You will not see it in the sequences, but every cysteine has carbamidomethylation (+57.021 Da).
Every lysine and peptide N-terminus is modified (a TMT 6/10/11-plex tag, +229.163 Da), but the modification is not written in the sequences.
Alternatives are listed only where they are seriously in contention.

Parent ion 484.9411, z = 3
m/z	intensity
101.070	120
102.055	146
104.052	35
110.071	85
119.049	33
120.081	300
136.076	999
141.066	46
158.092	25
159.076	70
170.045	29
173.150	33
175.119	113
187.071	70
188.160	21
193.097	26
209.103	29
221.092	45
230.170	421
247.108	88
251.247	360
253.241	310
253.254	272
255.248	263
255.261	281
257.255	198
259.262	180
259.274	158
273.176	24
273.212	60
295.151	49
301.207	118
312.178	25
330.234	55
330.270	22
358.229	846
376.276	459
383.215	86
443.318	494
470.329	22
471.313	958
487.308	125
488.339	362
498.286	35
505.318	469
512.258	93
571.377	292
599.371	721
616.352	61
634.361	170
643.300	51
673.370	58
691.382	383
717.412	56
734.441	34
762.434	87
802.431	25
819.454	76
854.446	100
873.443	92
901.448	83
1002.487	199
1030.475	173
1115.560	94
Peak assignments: [(376.276, "y1 +K"), (505.318, "y2 +E"), (634.361, "y3 +E"), (691.382, "y4 +G"), (854.446, "y5 +Y"), (301.207, "b1 +A"), (358.229, "b2 +G"), (471.313, "b3 +L"), (599.371, "b4 +Q"), (762.434, "b5 +Y"), (819.454, "b6 +G"), (487.308, "y2-H2O"), (616.352, "y3-H2O"), (673.370, "y4-H2O"), (802.431, "b6-NH3"), (273.212, "a1"), (330.234, "a2"), (443.318, "a3"), (571.377, "a4"), (734.441, "a5"), (159.076, "internal GE-CO"), (187.071, "internal GE"), (193.097, "internal YG-CO"), (221.092, "internal YG"), (101.070, "imm. Q"), (102.055, "imm. E"), (136.076, "imm. Y"), (230.170, "tag ion")]
Possible peptides:
1. AGLQYGEEK (0.99)
Explained intensity: 63%; Bond coverage: 8 of 8; Species: Mytilus galloprovincialis; Measured neutral mass: 1451.801 Da

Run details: The sample under study is from Mytilus galloprovincialis. Sample conditions: material: oocytes; multiplexed conditions: seawater control, DMSO 1.5 M, ethylene glycol 1.5 M, each cryoprotectant with flash freezing or monitored slow freezing; fraction: 3. Protease for the digest: trypsin. Mass spectrometer used: LTQ Orbitrap Elite.